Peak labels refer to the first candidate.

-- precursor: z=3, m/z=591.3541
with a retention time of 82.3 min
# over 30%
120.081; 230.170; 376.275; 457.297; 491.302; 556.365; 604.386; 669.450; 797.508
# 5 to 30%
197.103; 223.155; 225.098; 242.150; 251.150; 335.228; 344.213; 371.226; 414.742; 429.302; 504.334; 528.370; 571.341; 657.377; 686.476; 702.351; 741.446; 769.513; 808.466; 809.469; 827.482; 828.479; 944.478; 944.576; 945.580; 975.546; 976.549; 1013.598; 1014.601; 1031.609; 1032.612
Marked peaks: 376.275 y1 +K(tmt), 491.302 y2 +D, 604.386 y3 +L, 741.446 y4 +H, 371.226 y4(2+), 828.479 y5 +S, 414.742 y5(2+), 975.546 y6 +F, 344.213 b1 +(tmt)-N, 457.297 b2 +L, 556.365 b3 +V, 669.450 b4 +L, 797.508 b5 +Q, 944.576 b6 +F, 1031.609 b7 +S, 1013.598 b7-H2O, 429.302 a2, 528.370 a3, 769.513 a5, 197.103 internal-SH-CO, 223.155 internal-HL-CO, 225.098 internal-SH, 242.150 internal-LQ, 251.150 internal-HL, 120.081 Imm-F, 230.170 cleaved tag, 945.580 b6 isotope, 976.549 y6 isotope, 1014.601 b7-H2O isotope, 1032.612 b7 isotope
Potential peptides:
#1 (tmt)-NLVLQFSHLDK(tmt) (0.99)
Modified residues: a TMT 6/10/11-plex tag on the N-terminus and a TMT 6/10/11-plex tag on K11; Formula: C76[13C]8H136N18[15N]2O21; Precursor mass error: +0.4 ppm; Matched intensity: 91%; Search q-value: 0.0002; Protein: GH25190p (SCaMC, Q8MR46); Protein's organism: Drosophila melanogaster; Measured neutral mass: 1771.040 Da

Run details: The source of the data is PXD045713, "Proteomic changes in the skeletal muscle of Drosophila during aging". Material from Drosophila melanogaster was analysed. Conditions of this sample: run type: fraction series; strain: w1118; material: thorax (skeletal muscle), male; mixed conditions: age 1 week and 8 weeks; fraction: 11. The digestion used trypsin. Instrument: Orbitrap Fusion; fragmentation: HCD.